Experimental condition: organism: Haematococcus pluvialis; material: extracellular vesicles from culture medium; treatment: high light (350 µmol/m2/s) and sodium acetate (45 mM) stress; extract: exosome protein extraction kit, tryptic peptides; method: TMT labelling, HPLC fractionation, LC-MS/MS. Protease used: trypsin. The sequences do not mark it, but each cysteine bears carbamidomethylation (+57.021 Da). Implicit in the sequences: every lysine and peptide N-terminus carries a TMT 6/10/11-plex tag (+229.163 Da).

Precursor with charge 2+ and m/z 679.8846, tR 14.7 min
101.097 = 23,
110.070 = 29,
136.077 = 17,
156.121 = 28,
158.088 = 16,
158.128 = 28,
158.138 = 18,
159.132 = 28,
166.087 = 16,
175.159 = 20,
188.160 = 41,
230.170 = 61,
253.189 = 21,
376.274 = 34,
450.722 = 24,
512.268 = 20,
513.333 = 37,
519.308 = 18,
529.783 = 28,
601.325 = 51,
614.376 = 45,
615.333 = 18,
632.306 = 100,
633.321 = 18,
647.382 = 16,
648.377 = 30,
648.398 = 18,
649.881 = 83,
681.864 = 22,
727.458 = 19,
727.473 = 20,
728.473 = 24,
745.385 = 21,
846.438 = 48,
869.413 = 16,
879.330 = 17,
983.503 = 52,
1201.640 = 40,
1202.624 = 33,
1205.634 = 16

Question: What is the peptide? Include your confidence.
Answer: {"ASEDITHK": "95%"}

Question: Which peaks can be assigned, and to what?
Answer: 376.274 y1, 513.333 y2, 614.376 y3, 727.473 y4, 529.783 y7 2+, 632.306 b4, 745.385 b5, 846.438 b6, 983.503 b7, 110.070 immonium H, 230.170 intact tag